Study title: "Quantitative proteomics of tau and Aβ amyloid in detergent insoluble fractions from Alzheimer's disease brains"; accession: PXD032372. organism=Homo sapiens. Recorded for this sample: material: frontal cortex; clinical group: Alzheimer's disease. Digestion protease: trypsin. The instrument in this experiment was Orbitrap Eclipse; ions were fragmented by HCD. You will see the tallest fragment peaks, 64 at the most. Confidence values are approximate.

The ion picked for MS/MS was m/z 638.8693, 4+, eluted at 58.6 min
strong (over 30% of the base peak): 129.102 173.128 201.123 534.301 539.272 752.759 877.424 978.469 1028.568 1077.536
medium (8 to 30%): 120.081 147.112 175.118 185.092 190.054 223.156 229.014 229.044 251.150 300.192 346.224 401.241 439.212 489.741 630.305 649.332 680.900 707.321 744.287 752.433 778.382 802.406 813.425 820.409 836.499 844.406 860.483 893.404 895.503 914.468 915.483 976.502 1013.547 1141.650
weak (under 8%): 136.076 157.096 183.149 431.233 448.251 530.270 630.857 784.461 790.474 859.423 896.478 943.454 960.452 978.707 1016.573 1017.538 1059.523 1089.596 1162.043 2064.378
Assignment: SPIPIRVETAQPAVEKPEIKPPR (0.90)
Mods: none | Molecular formula: C115H194N32O33 | Theoretical neutral mass: 2551.4486 Da | Error: -0.2 ppm | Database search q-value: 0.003 | Protein match: Band 4.1-like protein 4B (EPB41L4B, Q9H329) | Protein positions: 650-672 | Protein's organism: Homo sapiens | Precursor neutral mass: 2551.448 Da | Order taken from the database: S1-P2, P4-Q11, P12-K16, P17-I19, K20-P22
Assigned peaks: 1028.568 (b19 2+); 752.433 (y20 3+); 836.499 (y7); 680.900 (y12 2+); 185.092 (b2); 175.118 (y1); 157.096 (a2)
Looks chimeric with: TVVTGIEM(ox)FHK, charge 2, m/z 639.33; its peaks: 147.112 (y1); 201.123 (b2); 300.192 (b3); 401.241 (b4); 707.321 (y5); 877.424 (y7); 978.469 (y8); 1077.536 (y9)